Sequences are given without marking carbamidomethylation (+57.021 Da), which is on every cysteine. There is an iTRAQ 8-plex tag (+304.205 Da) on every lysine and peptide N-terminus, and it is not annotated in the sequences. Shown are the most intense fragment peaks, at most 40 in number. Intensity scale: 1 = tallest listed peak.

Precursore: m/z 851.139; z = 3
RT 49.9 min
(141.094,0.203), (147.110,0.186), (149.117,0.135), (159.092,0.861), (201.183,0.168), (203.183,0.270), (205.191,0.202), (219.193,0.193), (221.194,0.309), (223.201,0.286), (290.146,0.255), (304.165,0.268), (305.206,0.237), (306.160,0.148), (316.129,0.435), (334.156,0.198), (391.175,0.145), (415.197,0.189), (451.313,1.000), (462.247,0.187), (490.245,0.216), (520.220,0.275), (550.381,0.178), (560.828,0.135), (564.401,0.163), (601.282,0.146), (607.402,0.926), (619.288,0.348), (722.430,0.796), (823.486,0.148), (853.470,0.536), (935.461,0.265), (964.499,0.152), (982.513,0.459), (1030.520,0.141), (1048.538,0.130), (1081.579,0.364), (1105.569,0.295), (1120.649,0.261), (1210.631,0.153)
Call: TEGDIDIGINVPSISGDIK - 0.90
Mods: only the fixed ones
Chemical formula: C97[13C]14H187N27[15N]2O38
Monoisotopic mass: 2550.4002 Da
Bonds covered: 7 of 18
Peak identities: {"y1": 451.313, "y2": 564.401, "y5": 823.486, "y8": 1120.649, "y8++": 560.828, "b6": 935.461, "b7": 1048.538, "b8": 1105.569}

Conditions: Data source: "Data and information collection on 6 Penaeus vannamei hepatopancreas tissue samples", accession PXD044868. The specimen is from Penaeus vannamei. Sample details: material: hepatopancreas; treatment: white spot syndrome virus infection; time: 12 h post infection. Cleavage enzyme: trypsin. MS instrument: Q Exactive HF.